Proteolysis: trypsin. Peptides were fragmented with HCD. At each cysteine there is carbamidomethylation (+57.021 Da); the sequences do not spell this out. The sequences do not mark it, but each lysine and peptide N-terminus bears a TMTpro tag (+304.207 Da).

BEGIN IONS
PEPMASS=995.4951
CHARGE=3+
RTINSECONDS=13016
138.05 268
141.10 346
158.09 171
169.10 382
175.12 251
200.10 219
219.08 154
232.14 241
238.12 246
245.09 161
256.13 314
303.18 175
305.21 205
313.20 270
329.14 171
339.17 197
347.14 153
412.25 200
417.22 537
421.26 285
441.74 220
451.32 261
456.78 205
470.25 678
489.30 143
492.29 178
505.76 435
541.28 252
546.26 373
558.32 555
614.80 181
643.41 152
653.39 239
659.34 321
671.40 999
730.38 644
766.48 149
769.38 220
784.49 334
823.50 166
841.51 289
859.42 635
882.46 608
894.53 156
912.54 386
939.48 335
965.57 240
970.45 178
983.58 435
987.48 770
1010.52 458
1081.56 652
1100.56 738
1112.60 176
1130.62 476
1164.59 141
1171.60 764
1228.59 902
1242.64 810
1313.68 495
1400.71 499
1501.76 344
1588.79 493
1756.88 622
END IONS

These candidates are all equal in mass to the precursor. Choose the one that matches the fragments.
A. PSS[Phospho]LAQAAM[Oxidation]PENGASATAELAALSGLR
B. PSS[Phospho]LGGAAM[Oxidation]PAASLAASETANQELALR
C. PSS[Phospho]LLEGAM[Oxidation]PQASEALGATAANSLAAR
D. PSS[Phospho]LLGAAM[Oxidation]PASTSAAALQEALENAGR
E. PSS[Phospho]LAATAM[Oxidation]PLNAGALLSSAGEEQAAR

Best fit: D
For the b and y ions, the match counts are 3 for A, 3 for B, 6 for C, 24 for D and 3 for E.

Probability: 0.85
Alternatives: PS[Phospho]SLLGAAM[Oxidation]PASTSAAALQEALENAGR (0.10)
Annotated peaks, assuming the first: 671.40: b4-H3PO4, 1228.59: b9, 1242.64: y12, 987.48: y9, 1171.60: y11, 1100.56: y10, 1081.56: b8, 730.38: y7, 859.42: y8, 1756.88: y18, 882.46: b5, 558.32: b3-H3PO4, 417.22: y4, 1400.71: y14, 1313.68: y13, 1588.79: y16, 1130.62: b9-H3PO4, 1010.52: b7, 983.58: b8-H3PO4, 912.54: b7-H3PO4, 169.10: internal PA, 546.26: y5, 141.10: internal PA-CO, 1501.76: y15, 939.48: b6, 784.49: b5-H3PO4, 659.34: y6, 256.13: internal PAS, 841.51: b6-H3PO4, 175.12: y1, 238.12: internal PAS-H2O, 232.14: y2, 769.38: b4, 200.10: internal GAA, 305.21: intact tag, 970.45: y9-NH3, 303.18: y3, 158.09: y1-NH3, 329.14: internal QEA, 245.09: internal M[Oxidation]P, 219.08: internal AM[Oxidation], 347.14: internal GAAM[Oxidation], 489.30: b2, 1164.59: b9-CH4SO